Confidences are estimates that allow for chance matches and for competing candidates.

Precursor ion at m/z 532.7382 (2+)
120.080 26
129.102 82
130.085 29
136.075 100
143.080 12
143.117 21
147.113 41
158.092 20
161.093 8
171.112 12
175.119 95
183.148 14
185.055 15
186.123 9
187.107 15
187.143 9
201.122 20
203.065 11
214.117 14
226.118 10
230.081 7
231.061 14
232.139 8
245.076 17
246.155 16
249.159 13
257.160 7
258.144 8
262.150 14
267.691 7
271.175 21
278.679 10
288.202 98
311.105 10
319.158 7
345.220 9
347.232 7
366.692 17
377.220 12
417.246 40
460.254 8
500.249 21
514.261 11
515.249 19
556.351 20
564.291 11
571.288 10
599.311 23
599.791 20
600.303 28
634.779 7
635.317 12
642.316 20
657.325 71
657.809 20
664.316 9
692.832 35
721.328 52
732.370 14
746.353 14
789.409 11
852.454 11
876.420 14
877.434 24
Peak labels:
158.092 → y_1-NH3
175.119 → y_1
203.065 → a_2
231.061 → b_2
246.155 → y_2
345.220 → y_3
460.254 → y_4
657.325 → y_7-CH4SO
664.316 → y_6
721.328 → y_7
Possible sequences:
1. DDLGGM[+15.9949]DVAR (0.99)
Modifications: oxidation on M6
Chemical formula: C41H69N13O18S
Monoisotopic mass: 1063.4604 Da
Share of listed intensity explained: 22%
Cleavages seen: 7 of 9
Measured neutral mass: 1063.462 Da
Residues whose order the peaks leave open: G5-M6

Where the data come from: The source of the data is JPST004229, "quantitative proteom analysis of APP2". The material is from Arabidopsis thaliana. Digestion was done with trypsin. The instrument in this experiment was Orbitrap Exploris 480; ions were fragmented by HCD.